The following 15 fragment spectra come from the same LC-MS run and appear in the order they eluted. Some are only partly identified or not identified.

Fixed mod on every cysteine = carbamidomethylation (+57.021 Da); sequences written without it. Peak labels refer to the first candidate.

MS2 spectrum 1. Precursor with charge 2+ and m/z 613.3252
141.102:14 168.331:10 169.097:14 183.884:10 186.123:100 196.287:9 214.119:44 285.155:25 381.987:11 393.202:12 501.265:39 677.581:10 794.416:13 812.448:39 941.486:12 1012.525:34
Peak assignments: {"501.265": "y4", "812.448": "y7", "941.486": "y8", "1012.525": "y9", "214.119": "b2", "285.155": "b3", "186.123": "a2"}
Plausible peptides:
* NVAEPLTPEQK	good
Modified residues: none
Elemental formula: C53H88N14O19
Precursor error: +0.7 ppm
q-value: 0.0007
Order not fixed by the main ion series: N1-V2, P5-T7, P8-K11

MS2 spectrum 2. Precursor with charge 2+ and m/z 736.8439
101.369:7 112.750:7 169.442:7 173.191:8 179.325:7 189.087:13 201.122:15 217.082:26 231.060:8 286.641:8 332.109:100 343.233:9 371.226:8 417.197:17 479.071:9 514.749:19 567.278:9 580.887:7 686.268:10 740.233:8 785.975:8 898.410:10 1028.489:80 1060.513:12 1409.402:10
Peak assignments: {"343.233": "y3", "1028.489": "y9", "514.749": "y9++", "217.082": "b2", "332.109": "b3", "189.087": "a2"}
Plausible peptides:
* SEDIPETNDEPVK	good
Modified residues: none
Elemental formula: C61H97N15O27
Precursor error: +3.7 ppm
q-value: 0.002
Order not fixed by the main ion series: S1-E2, P5-E10, P11-K13

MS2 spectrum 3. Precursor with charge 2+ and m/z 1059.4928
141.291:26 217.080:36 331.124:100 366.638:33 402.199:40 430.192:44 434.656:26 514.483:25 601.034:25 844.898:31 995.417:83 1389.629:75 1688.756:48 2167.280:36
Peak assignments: {"1389.629": "y13", "1688.756": "y16", "844.898": "y16++", "217.080": "b2", "331.124": "b3", "430.192": "b4", "402.199": "a4"}
Plausible peptides:
* SENVPTTPTPDAESETSKVE	tentative

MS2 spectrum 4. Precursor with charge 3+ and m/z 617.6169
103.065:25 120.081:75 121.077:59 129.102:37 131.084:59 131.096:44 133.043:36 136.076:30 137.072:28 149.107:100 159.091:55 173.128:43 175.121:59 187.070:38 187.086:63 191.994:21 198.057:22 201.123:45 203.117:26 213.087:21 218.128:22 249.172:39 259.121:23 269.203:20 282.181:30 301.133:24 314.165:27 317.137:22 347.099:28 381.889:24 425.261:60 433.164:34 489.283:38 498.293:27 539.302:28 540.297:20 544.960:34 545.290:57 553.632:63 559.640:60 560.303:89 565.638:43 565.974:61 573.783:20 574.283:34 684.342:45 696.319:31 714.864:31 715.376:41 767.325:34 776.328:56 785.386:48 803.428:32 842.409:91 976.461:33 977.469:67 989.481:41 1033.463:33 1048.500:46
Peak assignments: {"175.121": "y1", "425.261": "y3", "540.297": "y4", "314.165": "y5++", "684.342": "y6", "785.386": "y7", "842.409": "y8", "989.481": "y9", "696.319": "y13++", "776.328": "y14++", "201.123": "b2", "767.325": "y14-H2O++", "282.181": "b3-H2O", "173.128": "a2", "347.099": "CGE internal", "120.081": "immonium F", "133.043": "immonium C(cam)"}
Plausible peptides:
* LSVCGEESFGTGSDHIR	firm
Modified residues: only the fixed ones
Elemental formula: C76H119N23O29S
Precursor error: +1.3 ppm
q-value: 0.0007
Order not fixed by the main ion series: L1-S2, G5-S8, H15-I16

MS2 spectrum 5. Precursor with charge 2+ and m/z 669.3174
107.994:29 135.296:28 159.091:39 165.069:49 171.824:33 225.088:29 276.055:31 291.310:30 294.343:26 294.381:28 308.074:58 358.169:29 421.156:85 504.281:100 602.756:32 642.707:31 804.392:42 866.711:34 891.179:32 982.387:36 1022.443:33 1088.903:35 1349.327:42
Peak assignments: {"504.281": "y4", "804.392": "y7", "308.074": "b2", "421.156": "b3"}
Plausible peptides:
* M(+15.99)CILGENPPYK	good
Modified residues: oxidation on M1
Elemental formula: C58H92N14O18S2
Precursor error: +3.5 ppm
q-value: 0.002
Order not fixed by the main ion series: M1-C2, G5-N7, P8-K11

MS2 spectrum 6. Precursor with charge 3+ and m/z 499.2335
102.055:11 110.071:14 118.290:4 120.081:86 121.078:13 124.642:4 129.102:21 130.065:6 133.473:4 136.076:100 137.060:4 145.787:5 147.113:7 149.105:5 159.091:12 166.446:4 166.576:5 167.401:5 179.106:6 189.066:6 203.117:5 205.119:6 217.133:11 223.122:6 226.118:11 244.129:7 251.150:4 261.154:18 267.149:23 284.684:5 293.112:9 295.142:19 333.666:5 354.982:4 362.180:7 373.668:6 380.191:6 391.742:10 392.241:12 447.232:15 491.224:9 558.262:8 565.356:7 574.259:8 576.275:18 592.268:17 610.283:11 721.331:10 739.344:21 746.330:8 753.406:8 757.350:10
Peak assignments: {"147.113": "y1", "261.154": "y2", "447.232": "y3", "576.275": "y4", "739.344": "y5", "380.191": "b3", "610.283": "b5", "757.350": "b6", "129.102": "y1-H2O", "244.129": "y2-NH3", "558.262": "y4-H2O", "721.331": "y5-H2O", "362.180": "b3-H2O", "491.224": "b4-H2O", "592.268": "b5-H2O", "102.055": "a1", "251.150": "LH internal", "293.112": "YE internal", "110.071": "immonium H", "120.081": "immonium F", "136.076": "immonium Y", "159.091": "immonium W"}
Plausible peptides:
* ELHETFYEWNK	firm
Modified residues: none
Elemental formula: C70H94N16O21
Precursor error: +0.5 ppm
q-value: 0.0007
Order not fixed by the main ion series: E1-H3, E4-T5

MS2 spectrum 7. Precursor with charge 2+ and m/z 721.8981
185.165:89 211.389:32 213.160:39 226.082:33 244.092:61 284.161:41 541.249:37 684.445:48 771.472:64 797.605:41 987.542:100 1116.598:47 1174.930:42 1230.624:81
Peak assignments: {"684.445": "y6", "771.472": "y7", "987.542": "y9", "1116.598": "y10", "1230.624": "y11", "213.160": "b2", "185.165": "a2", "226.082": "NE-H2O internal", "244.092": "NE internal", "284.161": "SPV internal"}
Plausible peptides:
* LVNESESPVTLVR	good
Modified residues: none
Elemental formula: C62H107N17O22
Precursor error: +2.8 ppm
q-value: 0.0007
Order not fixed by the main ion series: L1-V2, S5-E6, P8-R13

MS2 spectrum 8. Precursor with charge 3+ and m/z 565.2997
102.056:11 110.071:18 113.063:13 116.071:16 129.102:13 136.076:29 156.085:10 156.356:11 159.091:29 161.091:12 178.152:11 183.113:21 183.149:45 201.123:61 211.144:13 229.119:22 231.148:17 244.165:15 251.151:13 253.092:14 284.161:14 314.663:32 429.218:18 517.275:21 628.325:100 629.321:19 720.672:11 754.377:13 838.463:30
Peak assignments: {"244.165": "y2", "628.325": "y6", "314.663": "y6++", "838.463": "y8", "229.119": "b2", "129.102": "y1-H2O", "102.056": "a1", "201.123": "a2", "183.149": "PL-CO internal", "211.144": "PL internal", "429.218": "PLAM(+15.99) internal"}
Plausible peptides:
* EVPLAM(+15.99)AQPIPEGTPK	good
Modified residues: oxidation on M6
Elemental formula: C75H124N18O24S
Precursor error: +1.0 ppm
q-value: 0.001
Order not fixed by the main ion series: E1-V2, P3-Q8, P9-I10, P11-T14, P15-K16

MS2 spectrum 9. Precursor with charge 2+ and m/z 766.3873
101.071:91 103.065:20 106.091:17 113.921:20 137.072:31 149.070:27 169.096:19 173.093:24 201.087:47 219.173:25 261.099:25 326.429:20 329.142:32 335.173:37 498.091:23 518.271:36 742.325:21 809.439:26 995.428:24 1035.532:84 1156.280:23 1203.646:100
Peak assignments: {"809.439": "y7", "1035.532": "y9", "518.271": "y9++", "201.087": "b2", "329.142": "b3", "173.093": "a2", "169.096": "PA internal", "101.071": "immonium Q"}
Plausible peptides:
* AEQPAPELDGYLTK	good
Modified residues: none
Elemental formula: C68H106N16O24
Precursor error: +2.3 ppm
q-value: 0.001
Order not fixed by the main ion series: A1-E2, P4-A5, P6-E7, L8-K14

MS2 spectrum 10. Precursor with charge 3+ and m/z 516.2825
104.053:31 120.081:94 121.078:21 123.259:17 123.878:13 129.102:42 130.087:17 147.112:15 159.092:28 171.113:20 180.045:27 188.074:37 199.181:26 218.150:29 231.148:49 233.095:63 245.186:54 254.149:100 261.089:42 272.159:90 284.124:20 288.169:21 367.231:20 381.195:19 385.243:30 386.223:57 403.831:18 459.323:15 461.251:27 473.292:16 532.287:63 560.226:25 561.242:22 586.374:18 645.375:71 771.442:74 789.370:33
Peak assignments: {"147.112": "y1", "218.150": "y2", "461.251": "y4", "532.287": "y5", "645.375": "y6", "789.370": "b7", "129.102": "y1-H2O", "130.087": "y1-NH3", "284.124": "PAD internal", "120.081": "immonium F", "159.092": "immonium W"}
Plausible peptides:
* TKPADEFIIAGWAK	good
Modified residues: none
Elemental formula: C73H111N17O20
Precursor error: +4.2 ppm
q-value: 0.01
Order not fixed by the main ion series: T1-F7, G11-W12

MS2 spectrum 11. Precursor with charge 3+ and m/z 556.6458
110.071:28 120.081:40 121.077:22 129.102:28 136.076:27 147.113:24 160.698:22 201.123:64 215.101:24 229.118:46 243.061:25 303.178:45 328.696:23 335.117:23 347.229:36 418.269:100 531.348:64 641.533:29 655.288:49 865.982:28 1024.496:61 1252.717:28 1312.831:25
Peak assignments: {"147.113": "y1", "347.229": "y3", "418.269": "y4", "531.348": "y5", "1024.496": "b9", "129.102": "y1-H2O", "201.123": "y4-NH3++", "229.118": "DL internal", "110.071": "immonium H"}
Plausible peptides:
* LLHTITDDDLIASLK	good
Modified residues: none
Elemental formula: C74H126N18O25
Precursor error: +0.8 ppm
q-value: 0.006
Order not fixed by the main ion series: L1-D9, S13-L14

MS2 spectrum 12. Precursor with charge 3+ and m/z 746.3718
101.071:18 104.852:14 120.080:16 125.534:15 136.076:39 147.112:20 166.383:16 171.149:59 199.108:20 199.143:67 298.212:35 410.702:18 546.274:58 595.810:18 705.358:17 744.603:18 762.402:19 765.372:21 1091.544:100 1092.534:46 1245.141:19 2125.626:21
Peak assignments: {"147.112": "y1", "765.372": "y7", "1091.544": "y10", "546.274": "y10++", "595.810": "y11++", "199.143": "b2", "298.212": "b3", "171.149": "a2", "199.108": "PT internal", "101.071": "immonium Q", "136.076": "immonium Y"}
Plausible peptides:
* VVVIDDYQDVPTQSESALMK	good
Modified residues: none
Elemental formula: C97H157N23O35S
Precursor error: +0.1 ppm
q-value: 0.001
Order not fixed by the main ion series: I4-D9, P11-Q13, S14-M19

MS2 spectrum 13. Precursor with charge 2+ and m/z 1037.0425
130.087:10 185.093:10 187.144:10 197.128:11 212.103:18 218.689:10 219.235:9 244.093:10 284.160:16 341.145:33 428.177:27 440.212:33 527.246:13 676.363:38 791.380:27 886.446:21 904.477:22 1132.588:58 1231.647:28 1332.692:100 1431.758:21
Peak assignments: {"676.363": "y7", "791.380": "y8", "904.477": "y9", "1132.588": "y11", "1231.647": "y12", "1332.692": "y13", "1431.758": "y14", "886.446": "y17++", "130.087": "y1-NH3", "197.128": "b2-H2O", "284.160": "b3-H2O", "187.144": "a2", "185.093": "SP internal", "212.103": "PN internal", "244.093": "NE internal", "341.145": "PNE internal", "428.177": "SPNE internal", "440.212": "PNEV internal"}
Plausible peptides:
* ITSPNEVTVDLLDGGSQTVK	good
Modified residues: none
Elemental formula: C88H149N23O34
Precursor error: +3.2 ppm
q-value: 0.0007
Order not fixed by the main ion series: I1-S3, P4-E6, D10-L11, G14-K20

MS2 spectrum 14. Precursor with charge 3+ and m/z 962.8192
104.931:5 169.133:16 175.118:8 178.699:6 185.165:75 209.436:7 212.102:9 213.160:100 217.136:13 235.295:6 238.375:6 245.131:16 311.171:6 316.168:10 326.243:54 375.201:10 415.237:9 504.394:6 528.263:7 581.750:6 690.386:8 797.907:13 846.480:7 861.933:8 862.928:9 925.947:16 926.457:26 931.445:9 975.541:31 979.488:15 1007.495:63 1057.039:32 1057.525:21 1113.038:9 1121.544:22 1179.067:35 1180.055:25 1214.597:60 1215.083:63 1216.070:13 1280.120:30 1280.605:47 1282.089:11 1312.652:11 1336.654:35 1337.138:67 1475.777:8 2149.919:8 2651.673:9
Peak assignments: {"175.118": "y1", "690.386": "y6", "846.480": "y7", "975.541": "y8", "797.907": "y13++", "861.933": "y14++", "925.947": "y15++", "1007.495": "y16++", "1057.039": "y17++", "1121.544": "y18++", "1179.067": "y19++", "1214.597": "y20++", "415.237": "y7-NH3++", "1113.038": "y18-NH3++", "926.457": "y15++ 13C"}
Plausible peptides:
* VVLM(+15.99)ADEVYQQNVYQDERPFISAR	good
Modified residues: oxidation on M4
Elemental formula: C127H196N34O41S
Precursor error: +11.8 ppm
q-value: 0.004
Order not fixed by the main ion series: V1-M4, N12-D16, P19-A23

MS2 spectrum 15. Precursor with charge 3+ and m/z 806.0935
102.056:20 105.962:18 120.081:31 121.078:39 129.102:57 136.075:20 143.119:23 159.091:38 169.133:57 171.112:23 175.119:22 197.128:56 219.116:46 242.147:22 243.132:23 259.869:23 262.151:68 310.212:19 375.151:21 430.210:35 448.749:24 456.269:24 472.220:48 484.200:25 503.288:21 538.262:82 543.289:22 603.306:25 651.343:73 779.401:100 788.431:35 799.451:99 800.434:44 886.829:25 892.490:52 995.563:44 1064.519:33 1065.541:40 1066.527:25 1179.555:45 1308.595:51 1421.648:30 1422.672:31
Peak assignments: {"175.119": "y1", "262.151": "y2", "538.262": "y4", "651.343": "y5", "779.401": "y6", "892.490": "y7", "1064.519": "y9", "1179.555": "y10", "1308.595": "y11", "799.451": "b7", "448.749": "b8++", "995.563": "b9", "120.081": "b2-H2O++", "169.133": "PV-CO internal", "197.128": "PV internal", "242.147": "QI internal", "243.132": "LE internal", "310.212": "IPV internal", "430.210": "QPFG internal", "543.289": "PFGQI internal", "102.056": "immonium E"}
Plausible peptides:
* KQPFGQIPVLEDGDIQIFESR	firm
Modified residues: none
Elemental formula: C109H170N28O34
Precursor error: +6.3 ppm
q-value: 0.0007
Order not fixed by the main ion series: K1-I7, G13-D14, F18-E19

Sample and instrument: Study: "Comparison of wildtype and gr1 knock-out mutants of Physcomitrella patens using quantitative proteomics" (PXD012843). The sample was taken from Physcomitrium patens. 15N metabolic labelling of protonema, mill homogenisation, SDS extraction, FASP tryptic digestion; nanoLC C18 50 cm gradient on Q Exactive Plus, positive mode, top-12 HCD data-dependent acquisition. Conditions of this sample: material: protonema; treatment: high light; time: 1 h; mixed genotypes: wild type background (plastid roGFP2 sensor line) and gr1 knockout. The peptides result from digestion with trypsin. Ion dissociation was performed by HCD.